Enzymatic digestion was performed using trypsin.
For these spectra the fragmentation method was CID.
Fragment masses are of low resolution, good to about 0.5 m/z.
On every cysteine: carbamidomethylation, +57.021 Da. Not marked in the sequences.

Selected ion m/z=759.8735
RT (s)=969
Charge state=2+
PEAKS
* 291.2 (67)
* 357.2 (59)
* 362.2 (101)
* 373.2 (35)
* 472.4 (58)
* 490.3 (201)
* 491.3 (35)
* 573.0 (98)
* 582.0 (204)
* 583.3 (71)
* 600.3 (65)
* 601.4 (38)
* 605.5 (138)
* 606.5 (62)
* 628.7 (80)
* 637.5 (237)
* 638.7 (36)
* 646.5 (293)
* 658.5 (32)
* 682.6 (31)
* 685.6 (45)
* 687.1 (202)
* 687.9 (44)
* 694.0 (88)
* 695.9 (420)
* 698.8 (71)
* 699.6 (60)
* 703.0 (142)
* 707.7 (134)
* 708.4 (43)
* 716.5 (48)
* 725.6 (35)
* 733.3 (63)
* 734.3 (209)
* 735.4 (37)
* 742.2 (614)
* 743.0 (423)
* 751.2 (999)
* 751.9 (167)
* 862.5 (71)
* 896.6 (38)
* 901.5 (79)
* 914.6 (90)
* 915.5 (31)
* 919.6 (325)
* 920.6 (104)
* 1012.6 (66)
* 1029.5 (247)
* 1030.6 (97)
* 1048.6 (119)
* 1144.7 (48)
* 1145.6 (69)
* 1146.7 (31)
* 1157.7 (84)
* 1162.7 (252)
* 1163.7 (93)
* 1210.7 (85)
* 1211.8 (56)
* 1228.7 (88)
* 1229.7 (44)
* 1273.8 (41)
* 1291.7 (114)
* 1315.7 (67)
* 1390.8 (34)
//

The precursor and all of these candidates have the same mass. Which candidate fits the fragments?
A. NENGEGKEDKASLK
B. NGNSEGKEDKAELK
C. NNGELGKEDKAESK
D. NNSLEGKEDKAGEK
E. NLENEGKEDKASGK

Selected: E, NLENEGKEDKASGK. Tally of matched b and y ions: 4 for A, 4 for B, 3 for C, 3 for D and 22 for E.

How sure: 99%
Labelled peaks:
291.2: y3
362.2: y4
490.3: y5
605.5: y6
734.3: y7
862.5: y8
919.6: y9
1048.6: y10
1162.7: y11
582.0: y11++
1291.7: y12
646.5: y12++
703.0: y13++
357.2: b3
600.3: b5
914.6: b8
1029.5: b9
1157.7: b10
1228.7: b11
1315.7: b12
687.1: b13++
472.4: y5-H2O
716.5: y7-H2O
901.5: y9-H2O
1144.7: y11-H2O
1145.6: y11-NH3
573.0: y11-H2O++
1273.8: y12-H2O
637.5: y12-H2O++
694.0: y13-H2O++
583.3: b5-NH3
1012.6: b9-NH3
1210.7: b11-H2O
751.2: parent-H2O++
491.3: y5 13C
606.5: y6 13C
735.4: y7 13C
915.5: b8 13C
920.6: y9 13C
1146.7: y11-NH3 13C
1163.7: y11 13C
1211.8: b11-H2O 13C
1229.7: b11 13C